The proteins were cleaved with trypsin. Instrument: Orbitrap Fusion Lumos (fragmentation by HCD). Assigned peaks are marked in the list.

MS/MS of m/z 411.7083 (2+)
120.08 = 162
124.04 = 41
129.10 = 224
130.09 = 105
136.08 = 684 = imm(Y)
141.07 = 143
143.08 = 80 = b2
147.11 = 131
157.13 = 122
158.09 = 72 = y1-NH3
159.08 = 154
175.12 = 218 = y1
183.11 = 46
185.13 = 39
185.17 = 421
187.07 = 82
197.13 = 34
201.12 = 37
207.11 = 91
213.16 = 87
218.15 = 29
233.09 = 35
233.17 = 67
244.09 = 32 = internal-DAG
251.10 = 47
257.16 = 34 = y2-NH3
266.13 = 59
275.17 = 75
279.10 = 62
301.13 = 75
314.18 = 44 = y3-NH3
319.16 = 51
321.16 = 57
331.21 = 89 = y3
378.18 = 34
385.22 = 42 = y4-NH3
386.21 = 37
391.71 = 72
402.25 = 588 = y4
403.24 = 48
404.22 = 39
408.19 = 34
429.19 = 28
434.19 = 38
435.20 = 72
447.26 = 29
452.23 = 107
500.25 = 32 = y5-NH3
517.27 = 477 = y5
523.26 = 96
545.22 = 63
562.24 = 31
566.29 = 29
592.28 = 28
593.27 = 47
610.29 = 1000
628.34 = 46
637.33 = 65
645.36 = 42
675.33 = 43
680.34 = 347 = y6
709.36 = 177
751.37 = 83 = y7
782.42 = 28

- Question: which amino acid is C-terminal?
  R, that is, arginine.

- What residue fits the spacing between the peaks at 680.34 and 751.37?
  Difference 71.03, in line with alanine (A) (residue mass 71.04).

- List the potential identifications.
  AAYDAGVR
Confidence: 99%
Further peaks fit a co-eluting peptide: IVSAGGYR [z=2] - b2 213.16, y4 452.23, y5 523.26, y6 610.29, y7 709.36